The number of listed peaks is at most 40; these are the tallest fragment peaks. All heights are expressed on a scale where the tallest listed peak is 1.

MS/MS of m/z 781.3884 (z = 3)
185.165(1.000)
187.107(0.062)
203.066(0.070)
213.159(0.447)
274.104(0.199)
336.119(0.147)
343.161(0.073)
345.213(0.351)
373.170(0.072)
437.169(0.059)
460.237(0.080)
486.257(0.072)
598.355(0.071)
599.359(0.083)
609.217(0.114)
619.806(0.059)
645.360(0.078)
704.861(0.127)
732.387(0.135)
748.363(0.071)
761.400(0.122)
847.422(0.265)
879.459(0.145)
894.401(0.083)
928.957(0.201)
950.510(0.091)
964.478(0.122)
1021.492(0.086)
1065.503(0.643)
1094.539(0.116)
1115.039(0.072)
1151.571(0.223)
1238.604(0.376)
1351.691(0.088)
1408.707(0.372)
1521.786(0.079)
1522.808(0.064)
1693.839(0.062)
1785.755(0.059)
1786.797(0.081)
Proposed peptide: IVSDAYGDIGLSGGSAFSGKDPTK (very high)
Modified residues: none
Formula: C102H160N26O37
Precursor error: -0.2 ppm
Intensity explained: 88%
Cleavages seen: 16 of 23
Source protein: S-adenosylmethionine synthase (metK, O67222)
Residues: 241-264
Organism: Aquifex aeolicus
Matched peaks: y3 +PTK = 345.213, y4 +D = 460.237, y6 +GK = 645.360, y7 +S = 732.387, y8 +F = 879.459, y11 +GSA = 1094.539, y12 +G = 1151.571, y13 +S = 1238.604, y13²⁺ = 619.806, y14 +L = 1351.691, y15 +G = 1408.707, y15²⁺ = 704.861, y16 +I = 1521.786, y16²⁺ = 761.400, y18 +GD = 1693.839, y18²⁺ = 847.422, y19²⁺ +Y = 928.957, y20²⁺ +A = 964.478, y22²⁺ +SD = 1065.503, y23²⁺ +V = 1115.039, b2 +IV = 213.159, b5 +SDA = 486.257, a2 = 185.165, int(VS) = 187.107, int(SD) = 203.066, int(SDA) = 274.104, int(YGD) = 336.119, int(GDIG) = 343.161, int(VSDA) = 373.170, int(SDAY) = 437.169

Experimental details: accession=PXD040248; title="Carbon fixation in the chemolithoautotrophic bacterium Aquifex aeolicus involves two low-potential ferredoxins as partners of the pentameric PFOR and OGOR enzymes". The origin of the sample is Aquifex aeolicus. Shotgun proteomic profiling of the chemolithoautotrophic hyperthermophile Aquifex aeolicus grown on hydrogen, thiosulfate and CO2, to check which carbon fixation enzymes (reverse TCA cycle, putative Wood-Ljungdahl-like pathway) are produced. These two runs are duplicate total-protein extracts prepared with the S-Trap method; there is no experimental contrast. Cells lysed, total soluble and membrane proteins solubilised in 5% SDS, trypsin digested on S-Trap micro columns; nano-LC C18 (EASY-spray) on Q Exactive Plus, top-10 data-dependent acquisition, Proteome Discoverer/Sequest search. Peptides were generated by digestion with trypsin. Peptide fragmentation: HCD.